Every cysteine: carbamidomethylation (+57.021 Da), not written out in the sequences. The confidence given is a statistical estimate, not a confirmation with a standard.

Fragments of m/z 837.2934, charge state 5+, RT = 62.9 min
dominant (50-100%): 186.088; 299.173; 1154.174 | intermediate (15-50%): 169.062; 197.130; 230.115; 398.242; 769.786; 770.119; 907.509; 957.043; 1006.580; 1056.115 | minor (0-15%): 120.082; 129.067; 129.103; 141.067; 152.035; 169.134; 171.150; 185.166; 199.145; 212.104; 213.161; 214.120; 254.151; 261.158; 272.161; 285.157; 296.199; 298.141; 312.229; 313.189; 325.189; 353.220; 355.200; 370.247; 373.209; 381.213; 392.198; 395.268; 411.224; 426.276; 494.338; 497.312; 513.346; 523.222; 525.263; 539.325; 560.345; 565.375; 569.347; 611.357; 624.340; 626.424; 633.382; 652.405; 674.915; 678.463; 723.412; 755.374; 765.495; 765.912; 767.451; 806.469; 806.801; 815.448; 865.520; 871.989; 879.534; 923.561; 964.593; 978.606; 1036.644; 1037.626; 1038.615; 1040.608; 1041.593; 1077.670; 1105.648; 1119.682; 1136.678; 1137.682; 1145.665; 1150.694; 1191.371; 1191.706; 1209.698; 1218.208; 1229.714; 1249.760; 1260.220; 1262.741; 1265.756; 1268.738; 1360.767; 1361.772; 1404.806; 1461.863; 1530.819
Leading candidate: GQLVVNPEALKILSAITQPVVVVAIVGLYRTGKSYLMNK [almost certain]
Molecular formula: C192H325N49O52S
Calculated mass: 4181.4014 Da
Protein match: Guanylate-binding protein 2 (GBP2, P32456)
Species: Homo sapiens
Neutral mass: 4181.431 Da
Peaks accounted for: 261.16 y(2), 392.20 y(3), 755.37 y(6), 1530.82 y(13), 765.91 y(13)++, 815.45 y(14)++, 871.99 y(15)++, 907.51 y(16)++, 957.04 y(17)++, 1006.58 y(18)++, 1056.12 y(19)++, 1105.65 y(20)++, 1154.17 y(21)++, 769.79 y(21)+++, 1218.21 y(22)++, 1268.74 y(23)++, 1191.37 y(33)+++, 186.09 b(2), 299.17 b(3), 398.24 b(4), 497.31 b(5), 611.36 b(6), 1262.74 b(12), 767.45 b(15)++, 129.10 y(1)-H2O, 1145.67 y(21)-NH3++, 1209.70 y(22)-NH3++, 1260.22 y(23)-NH3++, 169.06 b(2)-NH3, 381.21 b(4)-NH3, 865.52 b(17)-H2O++, 370.25 a(4), 169.13 internal PV-CO, 171.15 internal VV-CO, 185.17 internal LV-CO, 197.13 internal PV, 199.15 internal VV, 212.10 internal NP, 213.16 internal LV, 214.12 internal VN, 230.12 internal TQ, 254.15 internal LSA-H2O, 272.16 internal LSA, 296.20 internal PVV, 298.14 internal PEA, 312.23 internal LVV, 313.19 internal VVN, 325.19 internal QPV, 373.21 internal SAIT, 395.27 internal PVVV, 411.22 internal PEAL, 426.28 internal LVVN, 494.34 internal PVVVV, 539.33 internal PEALK, 565.38 internal PVVVVA, 652.41 internal PEALKI, 770.12 y(21)+++ isotope, 1191.71 y(33)+++ isotope

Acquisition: The sample derives from Homo sapiens. The peptides result from digestion with trypsin. Fragmented by HCD.